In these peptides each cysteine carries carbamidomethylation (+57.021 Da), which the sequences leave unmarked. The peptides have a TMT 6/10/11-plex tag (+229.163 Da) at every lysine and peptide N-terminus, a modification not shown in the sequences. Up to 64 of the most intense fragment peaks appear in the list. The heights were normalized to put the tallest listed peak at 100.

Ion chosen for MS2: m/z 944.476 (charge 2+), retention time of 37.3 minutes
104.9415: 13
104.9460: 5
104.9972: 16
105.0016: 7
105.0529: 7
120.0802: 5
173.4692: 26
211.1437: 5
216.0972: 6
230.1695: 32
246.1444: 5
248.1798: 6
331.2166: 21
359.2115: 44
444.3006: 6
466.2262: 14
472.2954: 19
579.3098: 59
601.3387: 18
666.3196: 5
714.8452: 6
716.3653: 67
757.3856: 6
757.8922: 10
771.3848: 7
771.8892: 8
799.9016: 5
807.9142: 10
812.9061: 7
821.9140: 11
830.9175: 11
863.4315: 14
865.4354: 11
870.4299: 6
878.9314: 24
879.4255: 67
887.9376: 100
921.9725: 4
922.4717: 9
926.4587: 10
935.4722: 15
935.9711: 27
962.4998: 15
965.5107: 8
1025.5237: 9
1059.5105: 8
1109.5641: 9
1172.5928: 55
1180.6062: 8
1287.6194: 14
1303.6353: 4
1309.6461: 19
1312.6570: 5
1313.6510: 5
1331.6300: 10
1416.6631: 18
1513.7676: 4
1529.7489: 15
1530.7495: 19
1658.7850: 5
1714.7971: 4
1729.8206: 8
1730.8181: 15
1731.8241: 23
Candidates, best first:
* ELEDFVFAEPLTNL plus a sodium ion in place of a proton (+21.982 Da), site not determined (prob. 0.90)
Precursor neutral mass: 1886.937 Da
Peak labels:
120.0802  Imm-F
230.1695  intact tag
246.1444  y2+
331.2166  a1+
359.2115  b1+
444.3006  a2+
472.2954  b2+
601.3387  b3+
716.3653  b4+
863.4315  b5+
926.4587  y8+
935.4722  prec-H2O++
935.9711  prec-NH3++
962.4998  b6+
1025.5237  y9+
1109.5641  b7+
1172.5928  y10+
1180.6062  b8+
1287.6194  y11+
1303.6353  a9+
1331.6300  b9+
1416.6631  y12+
1529.7489  y13+
1530.7495  y13+ isotope

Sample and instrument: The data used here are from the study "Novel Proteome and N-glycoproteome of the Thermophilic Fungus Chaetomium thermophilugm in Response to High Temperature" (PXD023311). Organism(s): Thermochaetoides thermophila. Sample conditions: strain: CGMCC 3.17990; material: mycelium; medium: CCM medium; time: 3 days growth; temperature: 30, 50 and 55 °C mixed in one TMT set; fraction: 8. The peptides come from proteins digested with trypsin. Measured on Q Exactive Plus (HCD).